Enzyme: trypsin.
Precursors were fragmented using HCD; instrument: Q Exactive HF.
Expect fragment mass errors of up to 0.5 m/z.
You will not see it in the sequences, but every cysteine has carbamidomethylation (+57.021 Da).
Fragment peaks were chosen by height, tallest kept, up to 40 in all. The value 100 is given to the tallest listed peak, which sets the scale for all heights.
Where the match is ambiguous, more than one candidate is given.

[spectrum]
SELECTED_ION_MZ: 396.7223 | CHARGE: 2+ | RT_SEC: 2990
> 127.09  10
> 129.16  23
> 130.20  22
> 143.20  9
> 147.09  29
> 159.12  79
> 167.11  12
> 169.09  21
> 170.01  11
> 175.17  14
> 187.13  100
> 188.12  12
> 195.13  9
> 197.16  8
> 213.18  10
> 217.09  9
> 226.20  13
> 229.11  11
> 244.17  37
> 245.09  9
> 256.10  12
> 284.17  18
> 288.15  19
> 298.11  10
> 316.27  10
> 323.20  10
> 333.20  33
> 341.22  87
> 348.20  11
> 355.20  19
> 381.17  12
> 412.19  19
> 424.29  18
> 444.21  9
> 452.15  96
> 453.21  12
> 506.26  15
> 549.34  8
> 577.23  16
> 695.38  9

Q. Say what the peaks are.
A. 147.09 (y1+); 244.17 (y2+); 341.22 (y3+); 412.19 (y4+); 695.38 (y6+); 348.20 (y6++); 195.13 (b2+); 381.17 (b3+); 452.15 (b4+); 549.34 (b5+); 129.16 (y1-H2O+); 226.20 (y2-H2O+); 323.20 (y3-H2O+); 167.11 (a2+); 159.12 (imm W); 453.21 (b4+ 13C)

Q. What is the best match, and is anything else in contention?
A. PPWAPPK
Certainty: 99%

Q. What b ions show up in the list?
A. b2, b3, b4 and b5.

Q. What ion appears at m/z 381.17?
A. m/z: 381.17 | Ion: b3+ | Description: the first 3 residues (PPW), charge 1+

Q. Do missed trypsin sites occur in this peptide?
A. Missed cleavages: none.